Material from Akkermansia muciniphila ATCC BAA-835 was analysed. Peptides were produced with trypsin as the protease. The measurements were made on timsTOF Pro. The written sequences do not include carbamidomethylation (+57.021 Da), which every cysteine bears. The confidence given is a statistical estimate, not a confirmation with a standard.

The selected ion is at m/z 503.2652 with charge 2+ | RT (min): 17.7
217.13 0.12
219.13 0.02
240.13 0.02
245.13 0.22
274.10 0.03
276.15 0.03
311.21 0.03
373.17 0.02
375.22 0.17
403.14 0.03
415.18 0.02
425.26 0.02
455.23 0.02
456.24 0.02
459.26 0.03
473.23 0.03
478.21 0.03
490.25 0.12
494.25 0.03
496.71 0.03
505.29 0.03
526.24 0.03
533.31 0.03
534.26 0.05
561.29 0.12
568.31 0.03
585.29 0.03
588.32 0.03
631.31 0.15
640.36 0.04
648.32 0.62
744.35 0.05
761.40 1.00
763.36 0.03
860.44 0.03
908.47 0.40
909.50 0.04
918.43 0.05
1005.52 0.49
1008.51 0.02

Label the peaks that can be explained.
y2 +EK at 276.15 | y3 +V at 375.22 | y4 +D at 490.25 | y5 +A at 561.29 | y6 +S at 648.32 | y7 +I at 761.40 | y8 +F at 908.47 | b2 +PF at 245.13 | b6 at 631.31 | a2 at 217.13 | p at 1005.52 | int. SAD at 274.10 | int. SADV at 373.17 | int. ADVE at 415.18

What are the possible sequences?
PFISADVEK [secure]

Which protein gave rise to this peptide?
Multifunctional fusion protein (lpxC, B2UNL5), residues 50 to 58.

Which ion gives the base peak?
m/z 761.40 corresponds to y7, i.e. the last 7 residues (ISADVEK), charge 1+.

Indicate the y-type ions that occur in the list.
y2, y3, y4, y5, y6, y7 and y8.